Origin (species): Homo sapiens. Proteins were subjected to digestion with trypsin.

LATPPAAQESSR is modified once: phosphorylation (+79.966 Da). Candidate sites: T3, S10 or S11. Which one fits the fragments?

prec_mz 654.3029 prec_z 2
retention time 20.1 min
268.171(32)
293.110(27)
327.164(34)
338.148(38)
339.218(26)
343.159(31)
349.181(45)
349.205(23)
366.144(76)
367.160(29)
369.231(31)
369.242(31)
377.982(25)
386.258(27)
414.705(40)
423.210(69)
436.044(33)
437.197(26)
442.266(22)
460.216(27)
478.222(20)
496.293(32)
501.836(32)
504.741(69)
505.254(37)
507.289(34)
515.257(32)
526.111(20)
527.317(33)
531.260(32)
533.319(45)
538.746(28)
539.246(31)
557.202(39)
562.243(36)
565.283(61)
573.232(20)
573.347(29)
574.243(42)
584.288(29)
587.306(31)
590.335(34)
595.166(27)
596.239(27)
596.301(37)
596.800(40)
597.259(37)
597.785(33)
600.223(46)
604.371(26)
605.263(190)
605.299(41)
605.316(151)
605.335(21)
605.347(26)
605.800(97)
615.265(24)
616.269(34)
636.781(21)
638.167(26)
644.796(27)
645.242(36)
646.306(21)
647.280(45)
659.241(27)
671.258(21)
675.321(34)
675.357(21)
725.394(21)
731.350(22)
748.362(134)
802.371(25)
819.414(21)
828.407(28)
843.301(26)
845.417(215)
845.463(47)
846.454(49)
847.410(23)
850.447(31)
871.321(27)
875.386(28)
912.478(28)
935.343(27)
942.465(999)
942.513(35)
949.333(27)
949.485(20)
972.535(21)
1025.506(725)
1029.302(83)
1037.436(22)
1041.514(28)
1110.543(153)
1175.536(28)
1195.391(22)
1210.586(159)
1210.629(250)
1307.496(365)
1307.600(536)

Site: T3. Peptide: LAT(ph)PPAAQESSR. For y7 at 748.362, y8 at 845.417 and y9 at 942.465, T3 gives a match and placement on S10 gives none. Ion(s) y7 at 748.362, y8 at 845.417 and y9 at 942.465: match for T3, no match for S11.

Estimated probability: 99%
Fragment annotation:
- 942.465: y9
- 1025.506: y10-H3PO4
- 1307.600: precursor
- 845.417: y8
- 605.316: precursor-H3PO4++
- 748.362: y7
- 366.144: b3
- 423.210: y8++
- 349.181: y3
- 533.319: b6-H3PO4
- 338.148: a3
- 562.243: y10++
- 268.171: b3-H3PO4
- 460.216: y4-H2O
- 478.222: y4